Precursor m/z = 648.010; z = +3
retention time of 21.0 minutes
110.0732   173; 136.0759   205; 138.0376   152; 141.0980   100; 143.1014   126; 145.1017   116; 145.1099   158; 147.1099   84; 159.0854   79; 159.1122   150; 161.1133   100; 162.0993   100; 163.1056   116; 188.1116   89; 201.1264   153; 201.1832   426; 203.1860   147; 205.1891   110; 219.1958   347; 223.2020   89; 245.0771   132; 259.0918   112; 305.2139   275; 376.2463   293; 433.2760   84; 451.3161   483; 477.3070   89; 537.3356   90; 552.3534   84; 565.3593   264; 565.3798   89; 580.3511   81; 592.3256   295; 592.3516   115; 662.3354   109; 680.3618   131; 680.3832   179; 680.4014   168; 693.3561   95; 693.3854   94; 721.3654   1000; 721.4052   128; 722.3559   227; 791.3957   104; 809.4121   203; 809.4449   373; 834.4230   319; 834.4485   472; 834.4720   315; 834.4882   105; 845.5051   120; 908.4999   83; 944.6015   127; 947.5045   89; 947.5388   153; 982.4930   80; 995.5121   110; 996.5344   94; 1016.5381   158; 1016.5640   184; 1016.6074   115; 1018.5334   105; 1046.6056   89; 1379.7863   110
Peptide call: (itraq8)-ATDEILSVEDNK(itraq8)
Confidence: very high, 99%
Mods: an iTRAQ 8-plex tag on the N-terminus and an iTRAQ 8-plex tag on K12
Monoisotopic mass: 1941.0516 Da
Cleavages seen: 10 of 11
Neutral mass: 1941.008 Da
Residues whose order the peaks leave open: T2-D3
Explained peaks: 305.2139: intact tag | 376.2463: b(1) | 451.3161: y(1) | 565.3593: y(2) | 592.3256: b(3) | 680.3832: y(3) | 721.3654: b(4) | 809.4449: y(4) | 834.4485: b(5) | 908.4999: y(5) | 947.5388: b(6) | 995.5121: y(6) | 1016.5640: b(7)-H2O

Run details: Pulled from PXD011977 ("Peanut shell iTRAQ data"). In terms of species, the sample is from Arachis hypogaea. Experimental condition: run type: fraction series; material: shell; extract: high-pH reversed-phase peptide fraction; itraq channels: mixed treatment conditions. For digestion, trypsin was used. The experiment used TripleTOF 5600 as its mass spectrometer.